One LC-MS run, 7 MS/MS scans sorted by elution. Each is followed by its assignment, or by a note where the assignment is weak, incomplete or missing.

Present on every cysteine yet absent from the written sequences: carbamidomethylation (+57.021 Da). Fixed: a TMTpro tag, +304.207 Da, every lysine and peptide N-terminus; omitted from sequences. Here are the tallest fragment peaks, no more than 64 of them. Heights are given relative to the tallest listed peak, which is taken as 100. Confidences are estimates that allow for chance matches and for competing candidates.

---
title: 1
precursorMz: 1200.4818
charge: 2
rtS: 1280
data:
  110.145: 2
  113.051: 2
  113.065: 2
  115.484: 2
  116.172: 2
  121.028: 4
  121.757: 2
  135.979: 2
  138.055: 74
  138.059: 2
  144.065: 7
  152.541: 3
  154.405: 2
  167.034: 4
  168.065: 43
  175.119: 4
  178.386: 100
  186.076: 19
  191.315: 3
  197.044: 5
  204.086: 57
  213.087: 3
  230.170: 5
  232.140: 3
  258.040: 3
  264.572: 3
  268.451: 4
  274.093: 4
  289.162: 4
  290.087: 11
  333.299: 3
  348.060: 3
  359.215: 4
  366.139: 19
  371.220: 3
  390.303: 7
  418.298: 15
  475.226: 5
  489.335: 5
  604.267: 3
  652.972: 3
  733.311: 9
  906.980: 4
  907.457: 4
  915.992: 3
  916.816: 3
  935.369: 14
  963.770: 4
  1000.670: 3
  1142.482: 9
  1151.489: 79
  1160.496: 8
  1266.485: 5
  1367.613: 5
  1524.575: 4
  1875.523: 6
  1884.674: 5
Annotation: y1 175.119, y2 232.140, y3 289.162, a1 390.303, b1 418.298, y5 475.226, b2 489.335, y6 604.267, y7 733.311, b5 907.457, y9 935.369, precursor-H3PO4^2+ 1151.489, y12-H3PO4 1266.485, b9-H3PO4 1367.613, y14-H3PO4 1524.575, y17-H3PO4 1884.674
Best match: IACEEEFS(+79.97)DSDEEGEGGR
ID confidence: very strong
Calculated monoisotopic mass: 2398.9433 Da; Neutral mass: 2398.949 Da

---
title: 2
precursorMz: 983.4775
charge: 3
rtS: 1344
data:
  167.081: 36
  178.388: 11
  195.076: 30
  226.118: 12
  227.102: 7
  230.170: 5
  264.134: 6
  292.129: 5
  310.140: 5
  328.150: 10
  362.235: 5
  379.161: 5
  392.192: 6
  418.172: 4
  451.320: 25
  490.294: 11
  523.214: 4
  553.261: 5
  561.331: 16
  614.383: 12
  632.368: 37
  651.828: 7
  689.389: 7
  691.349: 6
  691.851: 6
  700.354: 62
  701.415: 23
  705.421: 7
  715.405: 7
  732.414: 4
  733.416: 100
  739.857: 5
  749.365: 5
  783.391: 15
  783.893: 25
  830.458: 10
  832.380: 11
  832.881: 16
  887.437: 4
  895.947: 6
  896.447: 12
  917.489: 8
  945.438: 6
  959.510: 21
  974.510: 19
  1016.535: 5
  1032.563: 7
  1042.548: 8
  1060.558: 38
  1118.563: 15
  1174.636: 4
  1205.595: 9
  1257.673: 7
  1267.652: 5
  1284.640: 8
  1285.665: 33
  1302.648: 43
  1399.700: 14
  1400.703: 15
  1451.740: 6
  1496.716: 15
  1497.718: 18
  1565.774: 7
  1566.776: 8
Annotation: internal-PQ 226.118, internal-PE 227.102, internal-TPE-H2O 310.140, internal-TPE 328.150, b1 362.235, y1 451.320, b2 490.294, internal-PETPQ 553.261, b3 561.331, y2 614.383, b4 632.368, y10^2+ 651.828, y11-H2O^2+ 691.349, y11-H2O^2+ M+1 691.851, y11^2+ 700.354, y3 701.415, a5 705.421, b5-H2O 715.405, b5 733.416, y13-H3PO4^2+ 783.391, y13-H3PO4^2+ M+1 783.893, y13^2+ 832.380, y13^2+ M+1 832.881, y15-H3PO4^2+ 895.947, y15-H3PO4^2+ M+1 896.447, y5 917.489, b7 959.510, y6 974.510, a8 1032.563, b8-H2O 1042.548, b8 1060.558, y8 1118.563, y9 1205.595, a10 1257.673, b10-H2O 1267.652, y10-H2O 1284.640, b10 1285.665, y10 1302.648, y11 1399.700, y11 M+1 1400.703, b12-H3PO4 1451.740, y13-H3PO4 1565.774, y13-H3PO4 M+1 1566.776
Best match: GQAATPETPQPS(+79.97)PPSGSGSESYK
ID confidence: very strong
Calculated monoisotopic mass: 2947.4098 Da; Neutral mass: 2947.411 Da

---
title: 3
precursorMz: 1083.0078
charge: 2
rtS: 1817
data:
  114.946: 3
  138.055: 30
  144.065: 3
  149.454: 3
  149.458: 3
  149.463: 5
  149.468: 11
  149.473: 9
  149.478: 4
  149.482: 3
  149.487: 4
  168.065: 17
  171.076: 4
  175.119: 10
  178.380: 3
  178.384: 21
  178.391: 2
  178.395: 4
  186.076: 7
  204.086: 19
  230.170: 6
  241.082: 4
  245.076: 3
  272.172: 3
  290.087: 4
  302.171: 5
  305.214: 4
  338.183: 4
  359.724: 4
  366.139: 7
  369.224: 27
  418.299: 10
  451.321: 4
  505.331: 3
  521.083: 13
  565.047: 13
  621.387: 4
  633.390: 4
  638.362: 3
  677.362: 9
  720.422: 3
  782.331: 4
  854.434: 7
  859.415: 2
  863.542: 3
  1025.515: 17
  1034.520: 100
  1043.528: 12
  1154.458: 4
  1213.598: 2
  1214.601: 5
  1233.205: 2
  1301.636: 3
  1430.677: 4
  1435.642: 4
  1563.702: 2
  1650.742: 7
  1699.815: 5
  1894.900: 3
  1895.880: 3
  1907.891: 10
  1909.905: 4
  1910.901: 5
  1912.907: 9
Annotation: y1 175.119, y2 272.172, intact tag 305.214, y3 369.224, b1 418.299, b2 505.331, b3 633.390, y6-H3PO4 638.362, b4 720.422, y8-H3PO4 854.434, b8 1213.598
Best match: LSQSSYQDSESLS(+79.97)PPR
ID confidence: moderate
Also possible: LSQSSYQDSES(+79.97)LSPPR (very weak)
Neutral mass: 2164.001 Da

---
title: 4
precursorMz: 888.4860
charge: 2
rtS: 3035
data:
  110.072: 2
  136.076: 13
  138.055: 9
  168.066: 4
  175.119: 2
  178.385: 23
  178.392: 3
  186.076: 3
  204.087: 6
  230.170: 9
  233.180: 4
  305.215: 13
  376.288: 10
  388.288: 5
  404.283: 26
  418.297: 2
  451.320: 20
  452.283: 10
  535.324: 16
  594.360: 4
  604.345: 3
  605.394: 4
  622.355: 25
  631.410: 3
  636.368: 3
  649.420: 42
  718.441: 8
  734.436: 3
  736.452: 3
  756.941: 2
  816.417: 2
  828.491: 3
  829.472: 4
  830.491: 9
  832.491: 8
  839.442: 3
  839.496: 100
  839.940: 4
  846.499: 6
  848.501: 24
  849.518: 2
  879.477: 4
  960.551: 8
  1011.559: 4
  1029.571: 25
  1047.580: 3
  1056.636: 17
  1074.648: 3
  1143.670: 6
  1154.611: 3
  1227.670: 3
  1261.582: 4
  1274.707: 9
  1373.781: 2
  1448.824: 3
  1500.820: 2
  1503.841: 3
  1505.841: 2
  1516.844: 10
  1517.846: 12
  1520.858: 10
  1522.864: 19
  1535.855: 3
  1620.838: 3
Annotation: intact tag 305.215, a1 376.288, b1 404.283, y1 451.320, b2 535.324, a3 594.360, b3-H2O 604.345, b3 622.355, y3-H2O 631.410, y3 649.420, y4-H3PO4 718.441, y4 816.417, b5 832.491, precursor-H3PO4^2+ 839.496, y5-H3PO4 846.499, precursor-H2O^2+ 879.477, b6 960.551, b7-H3PO4 1029.571, y7-H3PO4 1056.636, y8-H3PO4 1143.670, y7 1154.611, b9-H3PO4 1227.670, y9-H3PO4 1274.707
Best match: VMSPLQS(+79.97)PTK
ID confidence: very strong
Calculated monoisotopic mass: 1774.9550 Da; Neutral mass: 1774.957 Da

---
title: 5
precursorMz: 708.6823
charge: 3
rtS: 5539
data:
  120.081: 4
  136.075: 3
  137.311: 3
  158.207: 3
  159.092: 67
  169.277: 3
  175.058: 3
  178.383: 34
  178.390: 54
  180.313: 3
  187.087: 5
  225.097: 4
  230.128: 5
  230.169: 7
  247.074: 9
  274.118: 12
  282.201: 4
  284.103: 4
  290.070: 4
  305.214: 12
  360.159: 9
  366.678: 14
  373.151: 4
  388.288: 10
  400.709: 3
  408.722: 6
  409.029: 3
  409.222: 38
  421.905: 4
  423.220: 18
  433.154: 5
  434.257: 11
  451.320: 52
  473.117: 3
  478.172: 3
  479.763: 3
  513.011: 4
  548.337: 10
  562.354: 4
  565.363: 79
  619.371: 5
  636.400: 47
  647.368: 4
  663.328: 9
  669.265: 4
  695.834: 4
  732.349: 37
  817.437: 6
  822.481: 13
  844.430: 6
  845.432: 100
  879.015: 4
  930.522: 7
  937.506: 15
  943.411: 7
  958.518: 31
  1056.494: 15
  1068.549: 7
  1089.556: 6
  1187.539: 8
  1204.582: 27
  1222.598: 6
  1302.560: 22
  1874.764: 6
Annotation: immonium W 159.092, internal-MD 247.074, intact tag 305.214, internal-LMD 360.159, internal-DWA 373.151, internal-MDW 433.154, b1 434.257, y1 451.320, y2-NH3 548.337, y2 565.363, y3-NH3 619.371, y3 636.400, b3 663.328, b4-H3PO4 732.349, y4 822.481, b5-H3PO4 845.432, y5 937.506, b5 943.411, b6-H3PO4 958.518, b6 1056.494, y6 1068.549, b7-H3PO4 1089.556, b7 1187.539, b8-H3PO4 1204.582, b8 1302.560
Best match: ENDS(+79.97)LLMDWANK
ID confidence: very strong
Calculated monoisotopic mass: 2123.0256 Da; Neutral mass: 2123.025 Da

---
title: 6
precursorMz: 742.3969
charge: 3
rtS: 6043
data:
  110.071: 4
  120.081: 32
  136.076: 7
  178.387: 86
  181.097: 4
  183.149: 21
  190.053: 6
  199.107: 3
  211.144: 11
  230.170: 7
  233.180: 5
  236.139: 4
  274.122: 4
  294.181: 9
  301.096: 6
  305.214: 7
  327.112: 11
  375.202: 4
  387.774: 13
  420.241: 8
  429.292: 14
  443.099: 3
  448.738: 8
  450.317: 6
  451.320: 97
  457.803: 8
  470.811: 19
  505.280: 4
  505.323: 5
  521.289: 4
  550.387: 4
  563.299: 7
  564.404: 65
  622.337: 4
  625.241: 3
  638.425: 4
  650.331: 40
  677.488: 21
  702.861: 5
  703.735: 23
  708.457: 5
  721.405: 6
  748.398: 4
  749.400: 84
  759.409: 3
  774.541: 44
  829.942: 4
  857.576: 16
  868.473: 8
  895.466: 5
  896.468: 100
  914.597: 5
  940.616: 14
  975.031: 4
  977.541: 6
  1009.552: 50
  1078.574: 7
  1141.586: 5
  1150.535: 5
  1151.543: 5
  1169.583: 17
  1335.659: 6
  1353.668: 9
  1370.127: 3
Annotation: immonium F 120.081, internal-PL-CO 183.149, internal-PL 211.144, internal-IC 274.122, intact tag 305.214, y4^2+ 387.774, b1 420.241, y5-H3PO4^2+ 429.292, internal-CTT(+79.97) 443.099, y1 451.320, b2 521.289, y2 564.404, a3 622.337, b3 650.331, y3 677.488, a4 721.405, b4 749.400, y4 774.541, y5-H3PO4 857.576, a5 868.473, b5 896.468, b6 1009.552, a7 1141.586, b7 1169.583, b9-H3PO4 1353.668
Best match: DTEVFICTT(+79.97)PLLK
ID confidence: very strong
Calculated monoisotopic mass: 2224.1712 Da; Neutral mass: 2224.169 Da

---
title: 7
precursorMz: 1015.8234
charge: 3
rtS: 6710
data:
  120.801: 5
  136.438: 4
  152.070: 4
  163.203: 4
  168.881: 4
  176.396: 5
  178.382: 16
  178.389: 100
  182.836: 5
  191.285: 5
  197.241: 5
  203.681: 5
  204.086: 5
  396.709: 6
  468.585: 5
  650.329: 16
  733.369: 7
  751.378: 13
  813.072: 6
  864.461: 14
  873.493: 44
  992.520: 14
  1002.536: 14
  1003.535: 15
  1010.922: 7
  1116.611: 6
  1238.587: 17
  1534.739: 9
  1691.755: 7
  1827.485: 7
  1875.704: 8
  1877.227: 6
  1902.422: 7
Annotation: b3 650.329, b4-H2O 733.369, b4 751.378, b5 864.461, y7 873.493, b6 992.520, y8 1002.536, y8 M+1 1003.535, b8 1238.587, b11-H3PO4 1534.739
Best match: TEDTLQMDVQS(+79.97)PSNLEPFQNVLR
ID confidence: moderate
Also possible: TEDTLQMDVQSPS(+79.97)NLEPFQNVLR (very weak)
Neutral mass: 3044.448 Da

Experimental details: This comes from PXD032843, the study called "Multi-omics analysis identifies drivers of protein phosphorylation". organism=Mus musculus. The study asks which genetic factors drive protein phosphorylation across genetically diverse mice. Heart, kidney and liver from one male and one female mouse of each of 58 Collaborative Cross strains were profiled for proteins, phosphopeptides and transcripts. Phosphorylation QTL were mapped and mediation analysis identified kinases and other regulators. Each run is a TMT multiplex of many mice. Protease for the digest: trypsin. Peptides were fragmented with HCD.